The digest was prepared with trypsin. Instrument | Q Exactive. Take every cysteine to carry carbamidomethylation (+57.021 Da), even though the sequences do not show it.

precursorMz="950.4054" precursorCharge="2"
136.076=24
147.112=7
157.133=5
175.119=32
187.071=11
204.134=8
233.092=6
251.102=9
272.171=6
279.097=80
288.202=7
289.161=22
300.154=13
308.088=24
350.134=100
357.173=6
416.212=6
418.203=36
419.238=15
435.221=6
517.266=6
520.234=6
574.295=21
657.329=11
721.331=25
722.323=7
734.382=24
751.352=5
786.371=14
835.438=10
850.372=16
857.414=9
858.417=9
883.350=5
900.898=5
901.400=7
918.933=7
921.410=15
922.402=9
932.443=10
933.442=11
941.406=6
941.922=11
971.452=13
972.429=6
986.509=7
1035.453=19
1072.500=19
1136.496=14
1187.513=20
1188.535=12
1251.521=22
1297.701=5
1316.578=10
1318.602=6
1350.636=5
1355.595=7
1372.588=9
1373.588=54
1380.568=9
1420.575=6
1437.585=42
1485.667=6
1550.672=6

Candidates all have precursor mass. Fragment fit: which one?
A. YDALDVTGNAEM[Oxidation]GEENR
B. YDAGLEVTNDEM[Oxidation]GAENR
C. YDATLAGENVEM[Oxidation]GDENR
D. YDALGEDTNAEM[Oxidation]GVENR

D.

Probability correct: 99%
Peak assignments:
  350.13 b3
  279.10 b2
  1373.59 y13-CH4SO
  1437.59 y13
  418.20 y3
  175.12 y1
  721.33 y6
  136.08 imm Y
  289.16 y2
  1251.52 y11
  574.30 y5
  1072.50 y10-CH4SO
  1035.45 y9
  850.37 y7
  921.41 y8
  1136.50 y10
  786.37 y7-CH4SO
  971.45 y9-CH4SO
  300.15 int DAL
  657.33 y6-CH4SO
  187.07 int DA
  858.42 y8-CH4SO iso1
  857.41 y8-CH4SO
  1380.57 y12
  251.10 a2
  520.23 b5
  1550.67 y14
  357.17 int DALG
  1420.58 y13-NH3
  941.41 precursor-H2O(2+)
  517.27 y4